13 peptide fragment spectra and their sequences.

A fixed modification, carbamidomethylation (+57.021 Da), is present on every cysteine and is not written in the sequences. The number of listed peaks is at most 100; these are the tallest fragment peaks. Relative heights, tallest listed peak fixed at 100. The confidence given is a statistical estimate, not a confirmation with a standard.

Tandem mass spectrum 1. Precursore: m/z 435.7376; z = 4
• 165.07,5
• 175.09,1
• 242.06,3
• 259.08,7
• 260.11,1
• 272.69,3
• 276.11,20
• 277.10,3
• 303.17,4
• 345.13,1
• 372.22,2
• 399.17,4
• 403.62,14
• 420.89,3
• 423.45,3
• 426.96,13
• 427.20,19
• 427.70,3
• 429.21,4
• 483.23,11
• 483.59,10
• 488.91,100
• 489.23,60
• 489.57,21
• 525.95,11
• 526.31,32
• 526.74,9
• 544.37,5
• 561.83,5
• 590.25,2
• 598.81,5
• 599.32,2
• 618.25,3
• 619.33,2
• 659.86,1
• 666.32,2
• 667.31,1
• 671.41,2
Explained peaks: 303.17 (y2); 544.37 (y5); 272.69 (y5++); 429.21 (y8++); 561.83 (y11++); 489.23 (y15+++); 276.11 (b2); 618.25 (b6); 598.81 (b12++); 259.08 (b2-NH3); 526.31 (y10++ or y5-H2O)
Best candidate: FQGGNNAGHTLVIGARK
Confidence in the match: fairly confident
PTMs: none | Molecular formula: C75H122N26O22 | Share of listed intensity explained: 37% | Organism: Acidithiobacillus caldus | Order not fixed by the main ion series: F1-Q2, G3-N6, A7-H9, T10-V12, I13-A15, R16-K17

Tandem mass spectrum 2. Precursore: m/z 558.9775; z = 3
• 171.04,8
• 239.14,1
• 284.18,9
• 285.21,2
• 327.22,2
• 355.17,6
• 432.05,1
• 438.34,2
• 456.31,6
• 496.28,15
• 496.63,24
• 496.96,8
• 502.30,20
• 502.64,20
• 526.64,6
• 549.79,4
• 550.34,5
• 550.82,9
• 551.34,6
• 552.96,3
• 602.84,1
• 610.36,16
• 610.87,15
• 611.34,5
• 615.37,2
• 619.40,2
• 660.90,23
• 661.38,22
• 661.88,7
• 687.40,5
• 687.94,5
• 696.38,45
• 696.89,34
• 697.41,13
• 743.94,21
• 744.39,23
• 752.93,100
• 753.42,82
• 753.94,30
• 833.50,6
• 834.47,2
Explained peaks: 610.36 (y11++); 660.90 (y12++); 696.38 (y13++); 752.93 (y14++); 502.30 (y14+++); 171.04 (b2); 284.18 (b3); 355.17 (b4); 456.31 (b5); 743.94 (y14-H2O++); 438.34 (b5-H2O)
Best candidate: AVLATPSNLASFAERK
Confidence in the match: fairly confident
PTMs: none | Molecular formula: C74H123N21O23 | Share of listed intensity explained: 41% | Organism: Acidithiobacillus caldus | Order not fixed by the main ion series: A1-V2, P6-K16

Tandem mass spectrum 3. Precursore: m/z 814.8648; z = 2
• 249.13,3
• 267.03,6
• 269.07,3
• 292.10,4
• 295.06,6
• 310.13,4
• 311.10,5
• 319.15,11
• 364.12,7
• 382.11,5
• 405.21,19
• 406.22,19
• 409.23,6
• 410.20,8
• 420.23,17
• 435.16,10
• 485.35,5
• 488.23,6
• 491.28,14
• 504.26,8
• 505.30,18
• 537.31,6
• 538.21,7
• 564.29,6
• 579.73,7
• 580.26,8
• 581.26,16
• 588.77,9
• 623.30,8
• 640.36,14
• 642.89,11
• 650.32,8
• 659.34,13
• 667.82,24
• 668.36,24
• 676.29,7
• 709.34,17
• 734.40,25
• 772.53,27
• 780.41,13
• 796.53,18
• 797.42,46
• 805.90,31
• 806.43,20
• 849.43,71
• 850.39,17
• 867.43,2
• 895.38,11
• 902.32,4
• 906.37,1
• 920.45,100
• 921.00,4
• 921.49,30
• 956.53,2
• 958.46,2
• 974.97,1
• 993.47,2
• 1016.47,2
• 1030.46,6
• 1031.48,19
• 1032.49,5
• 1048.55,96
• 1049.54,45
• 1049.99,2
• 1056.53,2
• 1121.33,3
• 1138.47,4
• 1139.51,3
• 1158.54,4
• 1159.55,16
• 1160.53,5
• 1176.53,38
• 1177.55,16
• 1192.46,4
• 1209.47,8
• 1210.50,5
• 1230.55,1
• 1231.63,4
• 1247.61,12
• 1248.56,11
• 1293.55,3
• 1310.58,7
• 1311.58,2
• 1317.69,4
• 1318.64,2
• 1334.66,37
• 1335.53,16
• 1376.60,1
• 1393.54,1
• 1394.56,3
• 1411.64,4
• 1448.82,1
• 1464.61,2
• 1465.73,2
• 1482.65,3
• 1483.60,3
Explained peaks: 319.15 (y3); 420.23 (y4); 491.28 (y5); 734.40 (y7); 849.43 (y8); 920.45 (y9); 1048.55 (y10); 1176.53 (y11); 588.77 (y11++); 1247.61 (y12); 1334.66 (y13); 667.82 (y13++); 295.06 (b2); 382.11 (b3); 581.26 (b5); 709.34 (b6); 780.41 (b7); 895.38 (b8); 1138.47 (b10); 1209.47 (b11); 1310.58 (b12); 1411.64 (b13); 1482.65 (b14); 1030.46 (y10-H2O); 1031.48 (y10-NH3); 1158.54 (y11-H2O); 1159.55 (y11-NH3); 1230.55 (y12-NH3); 1317.69 (y13-NH3); 364.12 (b3-H2O); 435.16 (b4-H2O); 564.29 (b5-NH3); 1192.46 (b11-NH3); 1293.55 (b12-NH3); 1394.56 (b13-NH3); 1464.61 (b14-H2O); 867.43 (a8); 805.90 (prec-H2O++); 850.39 (y8 isotope); 1032.49 (y10-NH3 isotope); 1049.54 (y10 isotope); 1139.51 (b10 isotope); 1160.53 (y11-NH3 isotope); 1177.55 (y11 isotope); 1210.50 (b11 isotope); 1248.56 (y12 isotope); 1311.58 (b12 isotope); 1318.64 (y13-NH3 isotope); 1335.53 (y13 isotope); 1483.60 (b14 isotope)
Best candidate: YMSAQQADNEATTAK
Confidence in the match: confident
PTMs: none | Molecular formula: C66H105N19O27S | Share of listed intensity explained: 66% | Organism: Acidithiobacillus caldus | Order not fixed by the main ion series: Y1-M2, N9-E10

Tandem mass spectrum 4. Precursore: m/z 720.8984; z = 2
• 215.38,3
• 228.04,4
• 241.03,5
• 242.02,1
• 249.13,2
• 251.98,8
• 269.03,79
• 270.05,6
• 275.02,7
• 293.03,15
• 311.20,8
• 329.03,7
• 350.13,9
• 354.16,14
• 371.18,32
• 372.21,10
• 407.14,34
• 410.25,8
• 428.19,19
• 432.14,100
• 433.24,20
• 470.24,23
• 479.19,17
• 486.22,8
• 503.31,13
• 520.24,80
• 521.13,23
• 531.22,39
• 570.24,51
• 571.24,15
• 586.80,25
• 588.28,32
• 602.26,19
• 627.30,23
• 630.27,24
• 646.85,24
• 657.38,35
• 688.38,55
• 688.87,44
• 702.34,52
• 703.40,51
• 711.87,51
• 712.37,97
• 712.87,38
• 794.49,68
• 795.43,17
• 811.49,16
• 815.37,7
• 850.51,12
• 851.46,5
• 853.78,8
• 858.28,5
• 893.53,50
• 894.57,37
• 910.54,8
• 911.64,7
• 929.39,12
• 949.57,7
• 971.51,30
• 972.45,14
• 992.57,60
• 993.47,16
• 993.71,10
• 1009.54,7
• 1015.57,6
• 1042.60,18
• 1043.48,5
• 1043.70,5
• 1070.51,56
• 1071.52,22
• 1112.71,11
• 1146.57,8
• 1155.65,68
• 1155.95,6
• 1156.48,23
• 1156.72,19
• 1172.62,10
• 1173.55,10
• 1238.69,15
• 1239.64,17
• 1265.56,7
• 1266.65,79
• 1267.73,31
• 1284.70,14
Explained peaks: 371.18 (y3); 470.24 (y4); 811.49 (y7); 910.54 (y8); 1009.54 (y9); 1172.62 (y10); 586.80 (y10++); 269.03 (b2); 432.14 (b3); 531.22 (b4); 630.27 (b5); 815.37 (b7); 971.51 (b8); 486.22 (b8++); 1070.51 (b9); 1266.65 (b11); 354.16 (y3-NH3); 241.03 (a2); 503.31 (a4); 602.26 (a5); 1238.69 (a11); 711.87 (prec-H2O++); 372.21 (y3 isotope); 433.24 (b3 isotope); 972.45 (b8 isotope); 1071.52 (b9 isotope); 1267.73 (b11 isotope)
Best candidate: MHYVVANRVPVR
Confidence in the match: confident
PTMs: none | Molecular formula: C64H105N21O15S | Share of listed intensity explained: 37% | Organism: Acidithiobacillus caldus | Order not fixed by the main ion series: M1-H2, A6-N7, P10-V11

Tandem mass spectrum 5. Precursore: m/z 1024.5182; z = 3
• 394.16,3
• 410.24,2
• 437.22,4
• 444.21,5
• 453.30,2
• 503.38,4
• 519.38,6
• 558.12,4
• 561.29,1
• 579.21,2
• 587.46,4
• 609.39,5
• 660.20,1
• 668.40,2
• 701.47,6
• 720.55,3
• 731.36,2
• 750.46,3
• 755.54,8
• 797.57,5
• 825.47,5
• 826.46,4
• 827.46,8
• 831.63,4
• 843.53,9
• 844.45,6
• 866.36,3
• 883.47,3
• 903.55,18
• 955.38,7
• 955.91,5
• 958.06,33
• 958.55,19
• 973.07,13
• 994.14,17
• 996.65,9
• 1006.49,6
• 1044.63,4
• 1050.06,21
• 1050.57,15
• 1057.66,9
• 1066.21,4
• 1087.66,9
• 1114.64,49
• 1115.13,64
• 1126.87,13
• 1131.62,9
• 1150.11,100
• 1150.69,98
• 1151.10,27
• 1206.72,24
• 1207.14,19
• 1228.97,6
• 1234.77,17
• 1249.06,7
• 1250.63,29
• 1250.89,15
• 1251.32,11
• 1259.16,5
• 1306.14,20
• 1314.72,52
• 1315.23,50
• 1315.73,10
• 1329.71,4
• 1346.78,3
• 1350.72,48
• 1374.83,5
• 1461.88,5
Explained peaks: 503.38 (y4); 958.06 (y16++); 1050.06 (y18++); 1114.64 (y19++); 1150.11 (y20++); 1206.72 (y21++); 1250.63 (y22++); 1314.72 (y23++); 444.21 (b5); 660.20 (b7); 825.47 (y7-NH3); 755.54 (b8-H2O); 955.38 (b10-H2O); 1306.14 (y23-NH3++ or y23-H2O++)
Best candidate: GITTAESLAELAVDELCELVDIEPERAK
Confidence in the match: fairly confident
PTMs: only the fixed ones | Molecular formula: C131H219N33O49S | Share of listed intensity explained: 36% | Organism: Acidithiobacillus caldus | Order not fixed by the main ion series: G1-A5, L11-A12, V13-P24, E25-K28

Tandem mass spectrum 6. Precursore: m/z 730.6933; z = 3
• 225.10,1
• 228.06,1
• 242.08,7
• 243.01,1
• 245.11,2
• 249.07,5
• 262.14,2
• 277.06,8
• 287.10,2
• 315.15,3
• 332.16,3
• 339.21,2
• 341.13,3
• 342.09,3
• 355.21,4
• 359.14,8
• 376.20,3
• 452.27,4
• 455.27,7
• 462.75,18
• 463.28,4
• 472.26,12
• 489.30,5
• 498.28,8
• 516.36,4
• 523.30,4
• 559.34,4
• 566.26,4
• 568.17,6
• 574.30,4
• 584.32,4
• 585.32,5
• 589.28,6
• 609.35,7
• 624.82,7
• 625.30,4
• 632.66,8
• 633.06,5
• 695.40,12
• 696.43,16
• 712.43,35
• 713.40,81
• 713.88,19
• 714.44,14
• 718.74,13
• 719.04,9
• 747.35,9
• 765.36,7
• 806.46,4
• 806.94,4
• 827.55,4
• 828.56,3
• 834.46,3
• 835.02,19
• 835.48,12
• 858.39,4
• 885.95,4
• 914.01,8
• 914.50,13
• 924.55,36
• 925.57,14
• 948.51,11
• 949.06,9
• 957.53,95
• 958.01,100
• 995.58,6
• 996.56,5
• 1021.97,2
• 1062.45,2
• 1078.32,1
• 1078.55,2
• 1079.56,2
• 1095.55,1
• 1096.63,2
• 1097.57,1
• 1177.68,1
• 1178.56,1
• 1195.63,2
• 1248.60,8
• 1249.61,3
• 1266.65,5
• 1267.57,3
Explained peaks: 609.35 (y5); 827.55 (y7); 924.55 (y8); 462.75 (y8++); 995.58 (y9); 498.28 (y9++); 713.40 (y13++); 806.46 (y14++); 835.02 (y15++); 914.01 (y17++); 957.53 (y18++); 1021.97 (y19++); 277.06 (b2); 765.36 (b7); 1195.63 (b11); 1266.65 (b12); 948.51 (y18-H2O++); 1248.60 (b12-H2O); 249.07 (a2); 747.35 (b7-H2O or b14-H2O++); 925.57 (y8 isotope); 996.56 (y9 isotope); 1249.61 (b12-H2O isotope); 1267.57 (b12 isotope)
Best candidate: FESGTGWPSFVAPFAPDHLK
Confidence in the match: confident
PTMs: none | Molecular formula: C105H144N24O28 | Share of listed intensity explained: 46% | Organism: Acidithiobacillus caldus | Order not fixed by the main ion series: G4-T5, P8-V11, F14-A15, P16-K20

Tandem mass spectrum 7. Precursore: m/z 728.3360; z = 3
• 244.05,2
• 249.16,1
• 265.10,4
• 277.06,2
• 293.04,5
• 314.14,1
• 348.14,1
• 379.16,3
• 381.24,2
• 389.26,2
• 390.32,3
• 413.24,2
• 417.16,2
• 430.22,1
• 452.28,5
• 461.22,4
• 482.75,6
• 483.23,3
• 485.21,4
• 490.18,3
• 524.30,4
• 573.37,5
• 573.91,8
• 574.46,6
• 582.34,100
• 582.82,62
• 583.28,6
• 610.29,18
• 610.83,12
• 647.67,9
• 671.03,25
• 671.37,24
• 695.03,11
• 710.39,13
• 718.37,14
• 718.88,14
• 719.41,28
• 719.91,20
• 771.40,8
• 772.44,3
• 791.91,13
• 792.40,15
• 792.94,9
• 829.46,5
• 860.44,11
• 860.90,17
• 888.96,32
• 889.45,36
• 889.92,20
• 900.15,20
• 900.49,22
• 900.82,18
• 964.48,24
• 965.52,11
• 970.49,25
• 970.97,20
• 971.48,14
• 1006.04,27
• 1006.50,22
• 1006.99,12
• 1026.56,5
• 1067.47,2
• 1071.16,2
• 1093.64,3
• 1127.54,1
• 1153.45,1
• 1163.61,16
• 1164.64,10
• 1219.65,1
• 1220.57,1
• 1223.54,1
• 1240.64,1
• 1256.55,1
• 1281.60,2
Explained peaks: 490.18 (y3); 964.48 (y7); 1093.64 (y8); 718.37 (y11++); 791.91 (y12++); 860.44 (y13++); 888.96 (y14++); 970.49 (y15++); 647.67 (y15+++); 1006.04 (y16++); 671.37 (y16+++); 695.03 (y17+++); 1219.65 (b11); 610.29 (b11++); 389.26 (b4-H2O); 379.16 (a4); 965.52 (y7 isotope)
Best candidate: TAAYGHFGREEPEFTWER
Confidence in the match: confident
PTMs: none | Molecular formula: C99H135N27O30 | Share of listed intensity explained: 27% | Organism: Acidithiobacillus caldus | Order not fixed by the main ion series: G8-E10, P12-T15, W16-R18

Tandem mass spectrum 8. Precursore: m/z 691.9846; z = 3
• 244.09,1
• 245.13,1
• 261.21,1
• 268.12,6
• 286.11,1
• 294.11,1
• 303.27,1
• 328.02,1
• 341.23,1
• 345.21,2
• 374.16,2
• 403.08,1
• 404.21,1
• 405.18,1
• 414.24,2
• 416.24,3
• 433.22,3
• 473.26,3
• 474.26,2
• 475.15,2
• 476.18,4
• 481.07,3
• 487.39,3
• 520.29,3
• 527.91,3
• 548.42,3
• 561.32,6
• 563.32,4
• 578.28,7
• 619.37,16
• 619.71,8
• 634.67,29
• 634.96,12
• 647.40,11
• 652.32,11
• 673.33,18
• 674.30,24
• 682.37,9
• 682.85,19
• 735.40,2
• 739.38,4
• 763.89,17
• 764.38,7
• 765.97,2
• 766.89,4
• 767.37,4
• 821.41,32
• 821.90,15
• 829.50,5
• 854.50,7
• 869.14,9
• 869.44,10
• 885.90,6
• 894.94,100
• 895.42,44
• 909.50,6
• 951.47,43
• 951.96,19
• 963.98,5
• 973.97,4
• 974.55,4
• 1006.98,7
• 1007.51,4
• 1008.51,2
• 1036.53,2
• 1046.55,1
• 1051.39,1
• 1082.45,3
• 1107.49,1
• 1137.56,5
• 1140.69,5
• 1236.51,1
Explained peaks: 652.32 (y6); 739.38 (y7); 854.50 (y8); 1082.45 (y10); 735.40 (y13++); 763.89 (y14++); 821.41 (y15++); 894.94 (y16++); 951.47 (y17++); 634.67 (y17+++); 433.22 (b4); 561.32 (b10++); 682.85 (y12-H2O++); 268.12 (b3-H2O); 674.30 (b7-H2O); 520.29 (a5)
Best candidate: ATIFDGSYHEVDSSEAAFK
Confidence in the match: confident
PTMs: none | Molecular formula: C92H132N22O33 | Share of listed intensity explained: 50% | Organism: Acidithiobacillus caldus | Order not fixed by the main ion series: A1-T2, S7-H9, S14-K19

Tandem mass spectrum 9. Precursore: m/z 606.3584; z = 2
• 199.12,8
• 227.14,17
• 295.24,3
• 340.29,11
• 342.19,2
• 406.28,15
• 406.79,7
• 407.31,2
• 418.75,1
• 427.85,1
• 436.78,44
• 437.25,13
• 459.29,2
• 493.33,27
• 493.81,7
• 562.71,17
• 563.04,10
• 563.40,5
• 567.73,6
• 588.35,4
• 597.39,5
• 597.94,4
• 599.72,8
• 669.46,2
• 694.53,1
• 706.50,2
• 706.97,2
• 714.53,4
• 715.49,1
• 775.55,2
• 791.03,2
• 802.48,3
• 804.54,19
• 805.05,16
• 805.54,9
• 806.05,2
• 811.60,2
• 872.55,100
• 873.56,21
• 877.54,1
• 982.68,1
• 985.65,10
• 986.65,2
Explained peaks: 459.29 (y4); 872.55 (y8); 436.78 (y8++); 985.65 (y9); 493.33 (y9++); 227.14 (b2); 340.29 (b3); 437.25 (b4); 199.12 (a2); 873.56 (y8 isotope); 986.65 (y9 isotope)
Best candidate: LIIPSTQGNIR
Confidence in the match: fairly confident
PTMs: none | Molecular formula: C53H94N16O16 | Share of listed intensity explained: 60% | Organism: Acidithiobacillus caldus | Order not fixed by the main ion series: S5-Q7, G8-R11

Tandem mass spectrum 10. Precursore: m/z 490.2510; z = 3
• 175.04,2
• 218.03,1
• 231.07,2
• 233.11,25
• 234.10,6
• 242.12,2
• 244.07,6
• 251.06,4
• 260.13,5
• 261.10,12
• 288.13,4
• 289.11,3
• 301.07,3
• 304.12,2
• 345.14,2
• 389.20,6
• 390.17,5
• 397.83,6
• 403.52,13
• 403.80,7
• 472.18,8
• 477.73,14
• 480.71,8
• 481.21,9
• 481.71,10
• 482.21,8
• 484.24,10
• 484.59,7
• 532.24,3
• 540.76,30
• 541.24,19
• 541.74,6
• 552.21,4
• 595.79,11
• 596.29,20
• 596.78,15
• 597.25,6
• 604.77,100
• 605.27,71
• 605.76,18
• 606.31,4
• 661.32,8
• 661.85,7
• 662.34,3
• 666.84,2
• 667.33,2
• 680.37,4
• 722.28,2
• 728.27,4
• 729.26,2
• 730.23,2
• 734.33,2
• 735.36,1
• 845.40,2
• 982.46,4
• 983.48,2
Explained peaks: 175.04 (y1); 541.24 (y9++); 604.77 (y10++); 403.52 (y10+++); 661.32 (y11++); 261.10 (b2); 389.20 (b3); 845.40 (b7); 982.46 (b8); 595.79 (y10-H2O++); 233.11 (a2); 484.24 (prec-H2O+++); 983.48 (b8 isotope)
Best candidate: FIQGNREHPTNR
Confidence in the match: confident
PTMs: none | Molecular formula: C62H97N23O19 | Share of listed intensity explained: 39% | Organism: Acidithiobacillus caldus | Order not fixed by the main ion series: G4-E7, P9-N11

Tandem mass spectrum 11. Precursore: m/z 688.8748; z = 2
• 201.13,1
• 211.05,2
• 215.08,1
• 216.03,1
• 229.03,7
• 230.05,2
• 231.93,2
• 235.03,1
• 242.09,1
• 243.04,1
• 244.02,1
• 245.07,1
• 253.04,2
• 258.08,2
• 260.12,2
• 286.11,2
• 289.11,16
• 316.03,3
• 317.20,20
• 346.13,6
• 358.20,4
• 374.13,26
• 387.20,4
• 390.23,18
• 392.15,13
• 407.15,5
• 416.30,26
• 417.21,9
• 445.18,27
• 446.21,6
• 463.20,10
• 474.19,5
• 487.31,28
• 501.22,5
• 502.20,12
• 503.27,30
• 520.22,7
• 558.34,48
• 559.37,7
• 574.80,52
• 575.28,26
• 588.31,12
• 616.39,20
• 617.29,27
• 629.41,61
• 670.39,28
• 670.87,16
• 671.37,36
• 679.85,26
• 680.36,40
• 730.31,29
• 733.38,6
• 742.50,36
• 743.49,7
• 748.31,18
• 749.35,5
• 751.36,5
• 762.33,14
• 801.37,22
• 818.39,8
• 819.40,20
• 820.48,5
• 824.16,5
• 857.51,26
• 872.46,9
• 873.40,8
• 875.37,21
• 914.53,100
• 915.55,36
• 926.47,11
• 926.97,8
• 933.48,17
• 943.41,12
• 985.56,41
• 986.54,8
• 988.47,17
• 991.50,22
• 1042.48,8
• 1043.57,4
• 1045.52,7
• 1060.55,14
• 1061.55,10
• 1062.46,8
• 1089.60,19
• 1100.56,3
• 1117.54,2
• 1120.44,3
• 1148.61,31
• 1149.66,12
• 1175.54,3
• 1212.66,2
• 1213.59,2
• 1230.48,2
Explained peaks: 260.12 (y2); 317.20 (y3); 416.30 (y4); 487.31 (y5); 558.34 (y6); 629.41 (y7); 742.50 (y8); 857.51 (y9); 914.53 (y10); 985.56 (y11); 1148.61 (y12); 574.80 (y12++); 229.03 (b2); 392.15 (b3); 463.20 (b4); 520.22 (b5); 748.31 (b7); 819.40 (b8); 1060.55 (b11); 1117.54 (b12); 374.13 (b3-H2O); 445.18 (b4-H2O); 502.20 (b5-H2O); 617.29 (b6-H2O); 730.31 (b7-H2O); 801.37 (b8-H2O); 872.46 (b9-H2O); 943.41 (b10-H2O); 1042.48 (b11-H2O); 1100.56 (b12-NH3); 1212.66 (b13-H2O); 1213.59 (b13-NH3); 201.13 (a2); 933.48 (a10); 1089.60 (a12); 679.85 (prec-H2O++); 417.21 (y4 isotope); 559.37 (y6 isotope); 743.49 (y8 isotope); 749.35 (b7 isotope); 820.48 (b8 isotope); 915.55 (y10 isotope); 986.54 (y11 isotope); 1043.57 (b11-H2O isotope); 1061.55 (b11 isotope); 1149.66 (y12 isotope)
Best candidate: EVYAGDIAAAVGLK
Confidence in the match: confident
PTMs: none | Molecular formula: C62H101N15O20 | Share of listed intensity explained: 67% | Organism: Acidithiobacillus caldus | Order not fixed by the main ion series: E1-V2, L13-K14

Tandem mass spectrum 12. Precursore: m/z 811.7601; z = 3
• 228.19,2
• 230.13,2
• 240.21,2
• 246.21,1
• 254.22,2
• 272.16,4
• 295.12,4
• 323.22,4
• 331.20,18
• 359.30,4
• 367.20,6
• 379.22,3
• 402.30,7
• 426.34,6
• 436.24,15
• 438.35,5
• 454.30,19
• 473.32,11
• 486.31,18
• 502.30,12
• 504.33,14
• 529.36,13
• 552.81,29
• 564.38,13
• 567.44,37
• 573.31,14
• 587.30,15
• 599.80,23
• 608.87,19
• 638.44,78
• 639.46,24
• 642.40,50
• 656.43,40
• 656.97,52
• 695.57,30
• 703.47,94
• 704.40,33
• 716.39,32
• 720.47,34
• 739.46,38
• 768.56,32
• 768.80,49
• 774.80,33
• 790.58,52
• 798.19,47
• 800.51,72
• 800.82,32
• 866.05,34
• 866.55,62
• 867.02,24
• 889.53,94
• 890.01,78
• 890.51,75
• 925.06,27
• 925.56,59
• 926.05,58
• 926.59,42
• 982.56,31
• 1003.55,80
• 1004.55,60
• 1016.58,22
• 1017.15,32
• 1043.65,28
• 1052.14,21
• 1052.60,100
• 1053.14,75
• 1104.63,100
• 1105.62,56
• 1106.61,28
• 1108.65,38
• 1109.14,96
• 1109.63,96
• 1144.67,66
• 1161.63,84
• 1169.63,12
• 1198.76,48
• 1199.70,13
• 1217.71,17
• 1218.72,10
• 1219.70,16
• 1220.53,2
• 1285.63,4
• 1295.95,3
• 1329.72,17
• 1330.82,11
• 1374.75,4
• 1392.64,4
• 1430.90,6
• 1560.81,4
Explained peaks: 331.20 (y3); 402.30 (y4); 473.32 (y5); 703.47 (y7); 889.53 (y8); 1003.55 (y9); 502.30 (y9++); 1104.63 (y10); 552.81 (y10++); 1217.71 (y11); 454.30 (b5); 567.44 (b6); 638.44 (b7); 695.57 (b8); 608.87 (b13++); 1329.72 (b14); 1430.90 (b15); 716.39 (b15++); 866.05 (b17++); 1016.58 (b20++); 1052.14 (b21++); 1108.65 (b22++); 925.06 (y18-H2O++); 240.21 (b3-H2O); 436.24 (b5-H2O); 790.58 (b9-H2O); 599.80 (b13-H2O++); 656.43 (b14-H2O++); 230.13 (a3); 426.34 (a5); 639.46 (b7 isotope); 704.40 (y7 isotope); 1004.55 (y9 isotope); 1105.62 (y10 isotope); 1218.72 (y11 isotope); 1330.82 (b14 isotope)
Best candidate: LSGPVLAGIYSGTITNWDDAAIAK
Confidence in the match: confident
PTMs: none | Molecular formula: C110H173N27O35 | Share of listed intensity explained: 41% | Organism: Acidithiobacillus caldus | Order not fixed by the main ion series: L1-V5, I9-T13, A23-K24

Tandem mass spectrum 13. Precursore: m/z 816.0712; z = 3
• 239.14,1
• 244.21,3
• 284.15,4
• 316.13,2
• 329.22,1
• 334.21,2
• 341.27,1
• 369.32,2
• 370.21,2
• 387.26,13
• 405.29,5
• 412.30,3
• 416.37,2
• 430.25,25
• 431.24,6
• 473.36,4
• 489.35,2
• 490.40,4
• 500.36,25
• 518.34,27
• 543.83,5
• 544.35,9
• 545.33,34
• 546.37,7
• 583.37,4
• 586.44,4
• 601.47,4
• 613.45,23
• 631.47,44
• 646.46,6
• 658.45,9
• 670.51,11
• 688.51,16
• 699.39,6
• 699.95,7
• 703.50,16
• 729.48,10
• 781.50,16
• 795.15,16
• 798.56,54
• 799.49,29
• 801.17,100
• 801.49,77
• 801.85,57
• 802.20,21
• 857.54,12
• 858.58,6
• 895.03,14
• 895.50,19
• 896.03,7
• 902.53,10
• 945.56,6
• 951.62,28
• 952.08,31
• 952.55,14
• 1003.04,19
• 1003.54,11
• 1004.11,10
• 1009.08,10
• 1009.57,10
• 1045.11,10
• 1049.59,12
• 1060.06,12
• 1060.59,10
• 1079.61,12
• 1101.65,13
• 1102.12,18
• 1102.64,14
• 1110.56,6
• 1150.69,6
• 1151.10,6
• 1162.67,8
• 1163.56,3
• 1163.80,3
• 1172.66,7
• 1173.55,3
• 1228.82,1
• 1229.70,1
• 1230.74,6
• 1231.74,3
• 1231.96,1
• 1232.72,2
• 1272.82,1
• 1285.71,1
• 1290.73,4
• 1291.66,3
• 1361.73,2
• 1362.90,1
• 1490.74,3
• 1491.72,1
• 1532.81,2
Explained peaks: 430.25 (y4); 545.33 (y5); 658.45 (y6); 729.48 (y7); 857.54 (y8); 699.39 (y13++); 801.17 (y15++); 902.53 (b9); 1049.59 (b10); 1162.67 (b11); 1290.73 (b12); 1361.73 (b13); 1490.74 (b14); 895.03 (b17++); 951.62 (b18++); 1009.08 (b19++); 1150.69 (b22++); 412.30 (y4-H2O); 284.15 (b3-H2O); 431.24 (y4 isotope); 546.37 (y5 isotope); 858.58 (y8 isotope); 1163.56 (b11 isotope); 1291.66 (b12 isotope); 1362.90 (b13 isotope); 1491.72 (b14 isotope)
Best candidate: STLAEDDIGFIQAEVQALDPDAK
Confidence in the match: confident
PTMs: none | Molecular formula: C106H168N26O40 | Share of listed intensity explained: 29% | Order not fixed by the main ion series: S1-I8, P20-A22

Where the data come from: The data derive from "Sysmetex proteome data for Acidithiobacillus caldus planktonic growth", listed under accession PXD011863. The sample originates from Acidithiobacillus caldus. Proteolysis: trypsin. The peptides were measured on LTQ Orbitrap Elite. MS2 resolution: low (0.5 m/z tolerance).